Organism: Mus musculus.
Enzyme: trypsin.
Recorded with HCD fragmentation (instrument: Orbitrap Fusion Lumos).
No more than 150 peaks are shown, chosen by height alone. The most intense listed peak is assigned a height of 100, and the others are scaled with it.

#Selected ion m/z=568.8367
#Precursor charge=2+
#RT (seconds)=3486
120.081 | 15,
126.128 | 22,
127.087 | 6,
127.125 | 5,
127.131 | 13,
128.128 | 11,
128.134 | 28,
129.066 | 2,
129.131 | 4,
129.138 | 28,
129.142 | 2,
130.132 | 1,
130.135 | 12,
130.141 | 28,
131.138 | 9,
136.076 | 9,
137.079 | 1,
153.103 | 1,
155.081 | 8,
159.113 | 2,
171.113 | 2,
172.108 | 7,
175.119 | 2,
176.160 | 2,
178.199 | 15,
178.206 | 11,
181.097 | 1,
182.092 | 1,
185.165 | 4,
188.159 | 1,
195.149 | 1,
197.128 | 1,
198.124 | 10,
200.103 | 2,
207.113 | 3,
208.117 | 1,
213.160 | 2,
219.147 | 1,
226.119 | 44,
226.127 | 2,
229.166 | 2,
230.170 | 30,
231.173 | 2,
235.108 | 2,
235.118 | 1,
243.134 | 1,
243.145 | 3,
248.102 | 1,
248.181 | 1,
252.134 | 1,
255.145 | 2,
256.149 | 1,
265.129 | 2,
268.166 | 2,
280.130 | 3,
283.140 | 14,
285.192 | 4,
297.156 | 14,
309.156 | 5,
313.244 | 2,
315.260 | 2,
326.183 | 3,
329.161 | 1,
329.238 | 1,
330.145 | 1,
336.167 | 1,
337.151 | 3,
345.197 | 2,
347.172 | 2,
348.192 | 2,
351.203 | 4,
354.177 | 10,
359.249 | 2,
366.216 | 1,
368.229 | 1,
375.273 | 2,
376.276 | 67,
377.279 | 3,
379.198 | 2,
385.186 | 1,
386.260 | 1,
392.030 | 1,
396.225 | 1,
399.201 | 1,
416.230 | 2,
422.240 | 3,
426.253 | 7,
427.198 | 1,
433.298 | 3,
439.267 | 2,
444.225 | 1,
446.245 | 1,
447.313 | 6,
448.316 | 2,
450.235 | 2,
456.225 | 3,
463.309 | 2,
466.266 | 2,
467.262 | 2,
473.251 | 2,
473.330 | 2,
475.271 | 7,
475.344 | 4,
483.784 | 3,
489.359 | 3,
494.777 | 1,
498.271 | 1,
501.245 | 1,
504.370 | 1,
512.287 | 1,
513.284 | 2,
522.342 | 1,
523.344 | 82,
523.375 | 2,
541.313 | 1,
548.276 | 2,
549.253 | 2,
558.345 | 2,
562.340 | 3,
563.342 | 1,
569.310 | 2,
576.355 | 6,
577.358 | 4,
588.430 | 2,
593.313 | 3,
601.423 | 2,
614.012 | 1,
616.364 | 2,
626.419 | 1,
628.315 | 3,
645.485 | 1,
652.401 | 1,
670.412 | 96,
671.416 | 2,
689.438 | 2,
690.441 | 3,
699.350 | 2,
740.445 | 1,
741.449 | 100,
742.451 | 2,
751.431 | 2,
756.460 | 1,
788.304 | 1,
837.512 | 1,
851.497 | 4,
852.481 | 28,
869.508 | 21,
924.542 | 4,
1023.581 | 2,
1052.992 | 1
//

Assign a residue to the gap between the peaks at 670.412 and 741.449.
Subtraction gives 71.037, which matches the residue mass of alanine (A) (71.037).

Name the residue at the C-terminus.
K (lysine).

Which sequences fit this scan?
#1 LGPQAFFK(+229.16) 99%

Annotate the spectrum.
imm(F) (120.081), reporter ion (126.128), int GP-CO (127.087), reporter ion (127.125), reporter ion (127.131), reporter ion (128.128), reporter ion (128.134), reporter ion (129.131), reporter ion (129.138), reporter ion (129.142), reporter ion (130.132), reporter ion (130.135), reporter ion (130.141), reporter ion (131.138), b2-H2O (153.103), int GP (155.081), b2 (171.113), int QA-CO (172.108), int PQ-CO (198.124), int QA (200.103), int PQ (226.119), tag ion (230.170), tag ion isotope (231.173), b3 (268.166), int GPQ (283.140), int PQA (297.156), int QAF (347.172), int GPQA (354.177), y1-NH3 (359.249), a4 (368.229), y1 (376.276), y1 isotope (377.279), b4-NH3 (379.198), b4 (396.225), a5 (439.267), int PQAF (444.225), b5-NH3 (450.235), b5 (467.262), y6-NH3++ (475.271), y6++ (483.784), y2 (523.344), y3-H2O (652.401), y3 (670.412), y3 isotope (671.416), y4 (741.449), y4 isotope (742.451), y5-NH3 (852.481), y5 (869.508), y7 (1023.581)

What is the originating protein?
Mitochondrial dicarboxylate carrier (Slc25a10, Q9QZD8), residues 246 to 253.

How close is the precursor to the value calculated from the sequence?
The calculated m/z is 568.8369, so the error is -0.4 ppm.

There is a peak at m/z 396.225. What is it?
The annotation at m/z 396.225 is b4, which stands for the first 4 residues (LGPQ), charge 1+.